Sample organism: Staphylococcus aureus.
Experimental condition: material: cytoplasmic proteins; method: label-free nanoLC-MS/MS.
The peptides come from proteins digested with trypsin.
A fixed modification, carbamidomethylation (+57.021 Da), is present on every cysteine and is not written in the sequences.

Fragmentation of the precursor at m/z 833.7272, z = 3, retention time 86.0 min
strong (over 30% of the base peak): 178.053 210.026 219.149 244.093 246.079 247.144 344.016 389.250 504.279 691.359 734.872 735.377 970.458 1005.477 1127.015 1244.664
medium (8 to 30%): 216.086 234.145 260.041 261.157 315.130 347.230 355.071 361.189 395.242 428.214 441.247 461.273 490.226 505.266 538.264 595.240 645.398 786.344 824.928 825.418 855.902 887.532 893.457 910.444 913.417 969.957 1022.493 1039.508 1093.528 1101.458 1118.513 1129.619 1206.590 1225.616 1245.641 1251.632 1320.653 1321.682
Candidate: FVNEALDNNEQSVEDYKN[+0.9840]GKGK, 90%
Modified residues: deamidation on N18
Theoretical neutral mass: 2498.1561 Da
Matched intensity: 40%
Cleavages seen: 10 of 21
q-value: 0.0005
Measured neutral mass: 2498.160 Da
Order not fixed by the main ion series: F1-V2, N8-Q11, S12-V13, E14-K17, G19-K22
Explained peaks: {"219.149": "a2", "1127.015": "y20^2", "504.279": "y5", "389.250": "y4", "247.144": "b2", "970.458": "y17^2+i", "1005.477": "y18^2", "315.130": "int NEA", "913.417": "y16^2", "855.902": "y15^2", "1039.508": "y9", "969.957": "y17^2", "1118.513": "y20-17^2", "1022.493": "y9-17", "1225.616": "y11", "490.226": "b4", "361.189": "b3", "428.214": "int NEAL"}